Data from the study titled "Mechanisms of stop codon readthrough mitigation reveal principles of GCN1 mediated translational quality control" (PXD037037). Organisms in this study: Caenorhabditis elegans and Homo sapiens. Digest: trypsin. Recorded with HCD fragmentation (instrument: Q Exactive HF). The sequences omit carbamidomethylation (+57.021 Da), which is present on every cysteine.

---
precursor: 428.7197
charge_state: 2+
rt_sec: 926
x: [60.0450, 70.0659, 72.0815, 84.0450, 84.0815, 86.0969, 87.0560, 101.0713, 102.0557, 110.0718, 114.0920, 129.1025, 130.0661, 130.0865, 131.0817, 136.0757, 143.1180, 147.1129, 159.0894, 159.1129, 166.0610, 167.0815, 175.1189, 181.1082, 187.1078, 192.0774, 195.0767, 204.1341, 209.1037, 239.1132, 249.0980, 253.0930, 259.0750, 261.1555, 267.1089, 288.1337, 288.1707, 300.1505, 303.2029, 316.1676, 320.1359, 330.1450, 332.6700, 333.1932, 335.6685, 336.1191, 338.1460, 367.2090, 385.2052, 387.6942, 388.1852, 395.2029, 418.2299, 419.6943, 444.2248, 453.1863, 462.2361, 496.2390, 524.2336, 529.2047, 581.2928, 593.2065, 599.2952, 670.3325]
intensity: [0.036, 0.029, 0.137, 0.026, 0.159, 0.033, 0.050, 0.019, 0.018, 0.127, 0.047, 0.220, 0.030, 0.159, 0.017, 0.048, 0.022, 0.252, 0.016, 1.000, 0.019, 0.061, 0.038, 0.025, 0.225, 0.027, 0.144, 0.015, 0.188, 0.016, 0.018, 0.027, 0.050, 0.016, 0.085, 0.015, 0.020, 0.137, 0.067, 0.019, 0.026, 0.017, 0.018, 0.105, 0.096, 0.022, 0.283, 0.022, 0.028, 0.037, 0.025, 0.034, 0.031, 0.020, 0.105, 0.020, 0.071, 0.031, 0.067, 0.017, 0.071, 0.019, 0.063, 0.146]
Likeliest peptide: SVAHEWK (99%)
Modifications: none | Formula: C39H57N11O11 | Precursor mass error: +1.1 ppm | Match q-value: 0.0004 | Protein: Cytochrome b-c1 complex subunit 1, mitochondrial (ucr-1, P98080) | Protein positions: 362-368
Labelled peaks: 60.0450 -> a1 | 72.0815 -> imm(V) | 84.0450 -> imm(E-H2O) | 84.0815 -> imm(K-NH3) | 102.0557 -> imm(E) | 110.0718 -> imm(H) | 129.1025 -> y1-H2O | 130.0865 -> y1-NH3 | 147.1129 -> y1 | 159.0894 -> imm(W) | 159.1129 -> a2 | 181.1082 -> internal-AH-CO | 187.1078 -> b2 | 209.1037 -> internal-AH | 239.1132 -> internal-HE-CO | 249.0980 -> internal-HE-H2O | 267.1089 -> internal-HE | 300.1505 -> y4(2+) | 316.1676 -> y2-NH3 | 320.1359 -> internal-AHE-H2O | 333.1932 -> y2 | 335.6685 -> y5(2+) | 338.1460 -> internal-AHE | 367.2090 -> a4 | 385.2052 -> y6(2+) | 395.2029 -> b4 | 444.2248 -> y3-H2O | 453.1863 -> internal-HEW | 462.2361 -> y3 | 599.2952 -> y4 | 670.3325 -> y5